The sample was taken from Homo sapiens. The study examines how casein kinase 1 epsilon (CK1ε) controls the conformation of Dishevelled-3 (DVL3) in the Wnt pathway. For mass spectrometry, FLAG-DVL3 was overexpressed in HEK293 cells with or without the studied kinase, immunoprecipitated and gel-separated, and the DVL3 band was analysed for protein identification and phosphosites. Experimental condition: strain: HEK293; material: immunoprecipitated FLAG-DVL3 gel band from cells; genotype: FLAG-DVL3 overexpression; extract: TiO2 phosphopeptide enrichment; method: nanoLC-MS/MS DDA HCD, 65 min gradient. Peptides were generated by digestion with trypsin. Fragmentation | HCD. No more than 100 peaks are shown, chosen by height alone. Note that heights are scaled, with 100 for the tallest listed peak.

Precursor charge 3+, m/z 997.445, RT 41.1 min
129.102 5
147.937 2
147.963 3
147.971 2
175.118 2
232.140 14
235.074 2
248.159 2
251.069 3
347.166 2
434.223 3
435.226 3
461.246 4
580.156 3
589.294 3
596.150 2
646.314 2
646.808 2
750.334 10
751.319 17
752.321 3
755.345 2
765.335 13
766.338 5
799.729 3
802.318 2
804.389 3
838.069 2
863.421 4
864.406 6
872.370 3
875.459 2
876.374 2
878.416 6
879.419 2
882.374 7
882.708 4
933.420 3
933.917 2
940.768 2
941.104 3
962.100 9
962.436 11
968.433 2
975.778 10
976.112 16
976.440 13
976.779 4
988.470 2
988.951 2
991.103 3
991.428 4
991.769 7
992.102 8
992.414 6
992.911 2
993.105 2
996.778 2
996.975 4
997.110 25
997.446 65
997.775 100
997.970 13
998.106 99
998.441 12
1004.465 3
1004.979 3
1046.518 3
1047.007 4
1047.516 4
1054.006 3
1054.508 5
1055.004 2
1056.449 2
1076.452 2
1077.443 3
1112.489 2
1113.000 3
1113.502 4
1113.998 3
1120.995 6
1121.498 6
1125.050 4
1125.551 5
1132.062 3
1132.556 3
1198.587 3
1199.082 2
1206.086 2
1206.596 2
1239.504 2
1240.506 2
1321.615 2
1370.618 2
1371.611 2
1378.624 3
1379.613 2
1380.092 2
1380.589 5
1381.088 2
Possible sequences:
1. SM[+31.9898]DDDFGVVKEEISDDNAKLPC[+57.0215]FNGR [40%]
Measured neutral mass: 2989.313 Da
Labelled peaks: 175.12 is y1+, 232.14 is y2+, 251.07 is b2+, 596.15 is b5+, 646.31 is y11++, 750.33 is y6+, 863.42 is y7+, 968.43 is y25+++, 988.47 is y17-NH3++, 997.45 is prec+++, 997.78 is prec+++ iso1, 998.11 is prec+++ iso2, 998.44 is prec+++ iso3, 1046.52 is y18++, 1121.00 is b20++, 1121.50 is b20++ iso1, 1370.62 is y24++, 1380.09 is b24++, 1380.59 is b24++ iso1, 1381.09 is b24++ iso2